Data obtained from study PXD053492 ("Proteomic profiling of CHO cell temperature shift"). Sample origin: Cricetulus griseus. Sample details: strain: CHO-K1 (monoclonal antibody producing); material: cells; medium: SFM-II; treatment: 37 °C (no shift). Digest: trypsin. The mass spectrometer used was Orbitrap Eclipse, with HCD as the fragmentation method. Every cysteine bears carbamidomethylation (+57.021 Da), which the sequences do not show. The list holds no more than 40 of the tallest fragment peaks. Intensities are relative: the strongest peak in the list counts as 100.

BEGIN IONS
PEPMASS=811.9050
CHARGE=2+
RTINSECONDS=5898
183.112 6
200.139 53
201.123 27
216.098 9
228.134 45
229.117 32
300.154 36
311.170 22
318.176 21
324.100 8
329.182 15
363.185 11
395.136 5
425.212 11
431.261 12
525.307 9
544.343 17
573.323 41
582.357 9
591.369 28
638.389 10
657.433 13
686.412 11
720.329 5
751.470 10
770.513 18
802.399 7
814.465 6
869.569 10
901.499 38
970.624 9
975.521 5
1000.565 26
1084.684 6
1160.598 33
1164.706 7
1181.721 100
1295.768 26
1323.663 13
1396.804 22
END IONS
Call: DLAYCVSQLPLTDK 99%
Theoretical neutral mass: 1621.8022 Da
Matched intensity: 35%
Bonds covered: 9 of 13
From protein: Condensin complex subunit 1 (Ncapd2, A0A9J7GFE8)
Protein positions: 1215-1228
Residues the ladder does not order: D1-L2, P10-L11, T12-K14
Labelled peaks: 201.123 = a2 | 229.117 = b2 | 300.154 = b3 | 363.185 = y3 | 395.136 = int AYC | 573.323 = y5 | 686.412 = y6 | 814.465 = y7 | 901.499 = y8 | 1000.565 = y9 | 1160.598 = y10 | 1323.663 = y11
Probable co-eluting peptide: NLTNPNTVIILIGNK, 2+, precursor 812.47. Ions: 228.134 = b2 | 318.176 = y3 | 329.182 = b3 | 431.261 = y4 | 544.343 = y5 | 657.433 = y6 | 770.513 = y7 | 970.624 = y9 | 1181.721 = y11 | 1295.768 = y12 | 1396.804 = y13